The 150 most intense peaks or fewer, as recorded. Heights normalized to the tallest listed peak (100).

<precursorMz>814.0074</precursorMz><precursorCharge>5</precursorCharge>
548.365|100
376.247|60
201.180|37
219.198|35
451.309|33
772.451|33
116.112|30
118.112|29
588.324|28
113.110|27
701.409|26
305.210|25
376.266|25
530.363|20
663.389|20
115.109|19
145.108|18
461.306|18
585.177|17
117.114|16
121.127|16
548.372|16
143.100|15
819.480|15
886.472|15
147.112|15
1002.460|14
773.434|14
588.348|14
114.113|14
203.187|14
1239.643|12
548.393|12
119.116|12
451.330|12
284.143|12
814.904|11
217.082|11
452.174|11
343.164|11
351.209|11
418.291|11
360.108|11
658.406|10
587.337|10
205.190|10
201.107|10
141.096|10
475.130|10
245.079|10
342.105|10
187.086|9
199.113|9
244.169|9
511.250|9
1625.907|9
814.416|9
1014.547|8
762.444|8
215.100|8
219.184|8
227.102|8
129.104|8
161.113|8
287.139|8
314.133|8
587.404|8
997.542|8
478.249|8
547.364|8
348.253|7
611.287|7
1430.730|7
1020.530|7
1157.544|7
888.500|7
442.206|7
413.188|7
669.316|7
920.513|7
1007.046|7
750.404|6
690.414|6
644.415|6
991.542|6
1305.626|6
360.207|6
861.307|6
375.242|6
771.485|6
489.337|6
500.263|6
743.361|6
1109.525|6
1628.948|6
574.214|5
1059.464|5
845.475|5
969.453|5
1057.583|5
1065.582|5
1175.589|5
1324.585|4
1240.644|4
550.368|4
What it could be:
1. [+304.2054]-APN[+0.9840]LANAGPK[+304.2054]PESSSVAQDDEDVDETGVDPK[+304.2054] (85%)
PTMs: an iTRAQ 8-plex tag on the N-terminus, deamidation on N3, an iTRAQ 8-plex tag on K10 and an iTRAQ 8-plex tag on K31
Precursor error: -10.4 ppm
Bonds covered: 11 of 30
Neutral mass: 4065.001 Da
Stretches of unproven order: P2-N3, A7-G8, P9-V16, A17-T26, G27-V28
Interpreted peaks:
m/z 113.110: reporter
m/z 114.113: reporter
m/z 115.109: reporter
m/z 116.112: reporter
m/z 117.114: reporter
m/z 118.112: reporter
m/z 119.116: reporter
m/z 305.210: whole tag
m/z 314.133: PES internal
m/z 348.253: a1
m/z 376.247: b1
m/z 451.309: y1
m/z 475.130: DDED internal
m/z 511.250: PN[+0.9840]LAN internal
m/z 548.372: y2
m/z 588.324: b3
m/z 663.389: y3
m/z 701.409: b4
m/z 772.451: b5
m/z 819.480: y5
m/z 886.472: b6
m/z 920.513: b13-NH3²⁺
m/z 1007.046: b15-H2O²⁺
m/z 1014.547: b8
m/z 1065.582: b16²⁺

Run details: The origin of the sample is Arachis hypogaea. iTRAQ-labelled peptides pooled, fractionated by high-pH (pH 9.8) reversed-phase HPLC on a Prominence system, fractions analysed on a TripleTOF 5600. Conditions of this sample: run type: fraction series; material: shell; extract: high-pH reversed-phase peptide fraction; itraq channels: mixed treatment conditions. Digestion enzyme: trypsin. These spectra were measured on TripleTOF 5600.